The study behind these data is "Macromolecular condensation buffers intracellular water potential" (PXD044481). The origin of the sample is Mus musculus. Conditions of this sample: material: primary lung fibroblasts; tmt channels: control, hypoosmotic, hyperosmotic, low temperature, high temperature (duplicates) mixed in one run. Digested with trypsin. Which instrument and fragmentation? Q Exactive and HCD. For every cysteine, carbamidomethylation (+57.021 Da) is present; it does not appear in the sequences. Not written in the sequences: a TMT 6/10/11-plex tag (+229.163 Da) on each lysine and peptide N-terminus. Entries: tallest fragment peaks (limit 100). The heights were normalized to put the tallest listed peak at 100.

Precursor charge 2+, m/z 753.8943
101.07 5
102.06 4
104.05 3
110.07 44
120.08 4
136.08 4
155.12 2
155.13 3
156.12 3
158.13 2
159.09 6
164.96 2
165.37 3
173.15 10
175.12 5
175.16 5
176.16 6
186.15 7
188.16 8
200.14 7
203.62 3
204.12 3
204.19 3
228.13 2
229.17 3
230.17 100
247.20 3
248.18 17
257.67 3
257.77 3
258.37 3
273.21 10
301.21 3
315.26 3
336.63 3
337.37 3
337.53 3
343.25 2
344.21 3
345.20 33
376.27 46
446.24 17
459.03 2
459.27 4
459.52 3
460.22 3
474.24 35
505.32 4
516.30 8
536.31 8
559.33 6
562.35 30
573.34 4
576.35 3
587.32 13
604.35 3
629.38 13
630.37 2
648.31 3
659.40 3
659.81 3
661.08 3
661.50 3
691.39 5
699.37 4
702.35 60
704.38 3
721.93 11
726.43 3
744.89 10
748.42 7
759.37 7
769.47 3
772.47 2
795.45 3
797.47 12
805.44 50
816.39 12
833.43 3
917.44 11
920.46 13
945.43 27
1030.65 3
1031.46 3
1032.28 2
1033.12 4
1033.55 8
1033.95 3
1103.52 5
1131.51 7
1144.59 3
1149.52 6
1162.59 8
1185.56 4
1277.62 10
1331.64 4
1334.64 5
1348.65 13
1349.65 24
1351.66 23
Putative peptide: DELDGGEWK
Conf.: 99%
Modified residues: only the fixed ones | Molecular formula: C61[13C]8H105N13[15N]2O22 | Calculated monoisotopic mass: 1505.7768 Da | Error: -1.8 ppm | Explained intensity: 56% | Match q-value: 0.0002 | Protein: Integrin alpha-7 (Itga7, Q61738) | Location: 174-182 | Species: Mus musculus | Observed mass: 1505.774 Da | Order not shown by the fragments: none
Assigned peaks: 230.17 -> intact tag; 702.35 -> b4; 805.44 -> y5; 376.27 -> y1; 474.24 -> b2; 345.20 -> b1; 562.35 -> y2; 945.43 -> b7; 446.24 -> a2; 920.46 -> y6; 587.32 -> b3; 816.39 -> b6; 917.44 -> a7; 744.89 -> parent-H2O++; 1033.55 -> y7; 1162.59 -> y8; 1131.51 -> b8; 748.42 -> y4; 759.37 -> b5; 159.09 -> imm W; 559.33 -> a3; 1103.52 -> a8; 691.39 -> y3; 102.06 -> imm E; 1144.59 -> y8-H2O